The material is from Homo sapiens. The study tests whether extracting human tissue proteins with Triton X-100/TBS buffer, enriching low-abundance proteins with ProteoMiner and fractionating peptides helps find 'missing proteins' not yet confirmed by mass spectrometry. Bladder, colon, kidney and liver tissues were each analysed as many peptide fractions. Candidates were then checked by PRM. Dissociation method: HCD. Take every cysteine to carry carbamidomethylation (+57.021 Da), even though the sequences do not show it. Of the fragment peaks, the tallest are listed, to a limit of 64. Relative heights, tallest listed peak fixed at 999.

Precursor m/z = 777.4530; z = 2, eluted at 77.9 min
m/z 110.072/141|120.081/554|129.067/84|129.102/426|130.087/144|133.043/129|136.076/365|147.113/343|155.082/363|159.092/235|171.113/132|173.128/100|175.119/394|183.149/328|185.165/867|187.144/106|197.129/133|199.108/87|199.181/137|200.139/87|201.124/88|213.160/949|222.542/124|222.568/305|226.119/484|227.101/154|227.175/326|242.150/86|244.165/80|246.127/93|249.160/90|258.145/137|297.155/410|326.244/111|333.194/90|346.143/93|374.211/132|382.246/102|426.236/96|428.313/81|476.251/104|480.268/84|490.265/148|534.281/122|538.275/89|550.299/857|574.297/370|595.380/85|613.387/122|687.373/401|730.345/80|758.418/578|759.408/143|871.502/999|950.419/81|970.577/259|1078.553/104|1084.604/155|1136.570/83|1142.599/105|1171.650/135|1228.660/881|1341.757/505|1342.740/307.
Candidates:
1. VIIGSNVLALAEAQR (99%)
Modifications: none
Calculated mass: 1552.8937 Da
Explained intensity: 47%
Species: Homo sapiens
Precursor neutral mass: 1552.891 Da
Matched peaks:
m/z 110.072/141 "unknown"|120.081/554 "unknown"|129.067/84 "unknown"|129.102/426 "unknown"|130.087/144 "unknown"|133.043/129 "unknown"|136.076/365 "unknown"|147.113/343 "unknown"|155.082/363 "unknown"|159.092/235 "unknown"|171.113/132 "int. IG"|173.128/100 "unknown"|175.119/394 "y1"|183.149/328 "unknown"|185.165/867 "a2"|187.144/106 "unknown"|197.129/133 "unknown"|199.108/87 "unknown"|199.181/137 "int. II-28"|200.139/87 "unknown"|201.124/88 "unknown"|213.160/949 "b2"|222.542/124 "unknown"|222.568/305 "unknown"|226.119/484 "unknown"|227.101/154 "unknown"|227.175/326 "int. II"|242.150/86 "unknown"|244.165/80 "unknown"|246.127/93 "unknown"|249.160/90 "unknown"|258.145/137 "int. IGS"|297.155/410 "unknown"|326.244/111 "b3"|333.194/90 "unknown"|346.143/93 "unknown"|374.211/132 "y3"|382.246/102 "unknown"|426.236/96 "unknown"|428.313/81 "unknown"|476.251/104 "unknown"|480.268/84 "unknown"|490.265/148 "unknown"|534.281/122 "unknown"|538.275/89 "unknown"|550.299/857 "unknown"|574.297/370 "y5"|595.380/85 "unknown"|613.387/122 "unknown"|687.373/401 "y6"|730.345/80 "unknown"|758.418/578 "y7"|759.408/143 "unknown"|871.502/999 "y8"|950.419/81 "unknown"|970.577/259 "y9"|1078.553/104 "unknown"|1084.604/155 "y10"|1136.570/83 "unknown"|1142.599/105 "unknown"|1171.650/135 "y11"|1228.660/881 "y12"|1341.757/505 "y13"|1342.740/307 "unknown".